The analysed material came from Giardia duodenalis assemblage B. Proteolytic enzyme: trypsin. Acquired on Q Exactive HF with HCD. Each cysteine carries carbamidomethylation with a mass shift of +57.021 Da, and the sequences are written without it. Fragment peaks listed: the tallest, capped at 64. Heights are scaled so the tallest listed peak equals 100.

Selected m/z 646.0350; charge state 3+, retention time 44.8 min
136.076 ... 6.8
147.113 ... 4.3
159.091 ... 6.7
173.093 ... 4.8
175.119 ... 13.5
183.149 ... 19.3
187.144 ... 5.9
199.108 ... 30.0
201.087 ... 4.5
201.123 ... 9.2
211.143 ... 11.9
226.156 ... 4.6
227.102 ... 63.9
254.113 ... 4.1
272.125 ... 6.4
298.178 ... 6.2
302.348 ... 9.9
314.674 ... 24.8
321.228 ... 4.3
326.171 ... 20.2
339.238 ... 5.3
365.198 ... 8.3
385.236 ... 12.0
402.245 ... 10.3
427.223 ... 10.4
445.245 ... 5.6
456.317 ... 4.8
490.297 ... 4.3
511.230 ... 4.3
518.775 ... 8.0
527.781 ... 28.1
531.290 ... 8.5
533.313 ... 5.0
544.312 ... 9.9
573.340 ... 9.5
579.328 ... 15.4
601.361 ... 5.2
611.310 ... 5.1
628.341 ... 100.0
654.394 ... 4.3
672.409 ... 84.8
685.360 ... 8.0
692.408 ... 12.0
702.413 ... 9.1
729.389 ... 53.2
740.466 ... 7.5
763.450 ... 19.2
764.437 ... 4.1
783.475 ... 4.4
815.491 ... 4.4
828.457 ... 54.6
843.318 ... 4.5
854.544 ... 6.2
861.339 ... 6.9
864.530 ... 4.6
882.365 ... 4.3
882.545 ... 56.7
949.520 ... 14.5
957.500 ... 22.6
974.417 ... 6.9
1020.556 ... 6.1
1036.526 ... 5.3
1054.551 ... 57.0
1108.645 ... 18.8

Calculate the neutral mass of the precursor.
1935.083 Da, the result of (m/z minus 1.00728) times 3.

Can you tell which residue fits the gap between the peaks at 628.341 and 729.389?
The gap comes to 101.048. The residue that fits is threonine (T), residue mass 101.048.

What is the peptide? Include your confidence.
KPLSFVPLPEVTPEQVR
Match probability: 0.99

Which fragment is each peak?
628.341 [y(5)+], 672.409 [b(6)+], 227.102 [internal PE], 1054.551 [y(9)+], 882.545 [b(8)+], 828.457 [y(7)+], 729.389 [y(6)+], 199.108 [internal TP], 527.781 [y(9)++], 314.674 [y(5)++], 957.500 [y(8)+], 326.171 [internal PEV], 183.149 [internal PL-CO], 1108.645 [b(10)+], 175.119 [y(1)+], 385.236 [b(7)++], 211.143 [internal PL], 402.245 [y(3)+], 544.312 [internal PLSFV], 573.340 [b(5)+], 201.123 [internal LS], 531.290 [y(4)+], 365.198 [y(6)++], 518.775 [y(9)-H2O++], 298.178 [internal PLS], 854.544 [a(8)+], 445.245 [internal PLSF], 339.238 [b(3)+], 611.310 [y(5)-NH3+], 226.156 [b(2)+], 864.530 [b(8)-H2O+], 654.394 [b(6)-H2O+], 321.228 [b(3)-H2O+], 490.297 [b(9)++]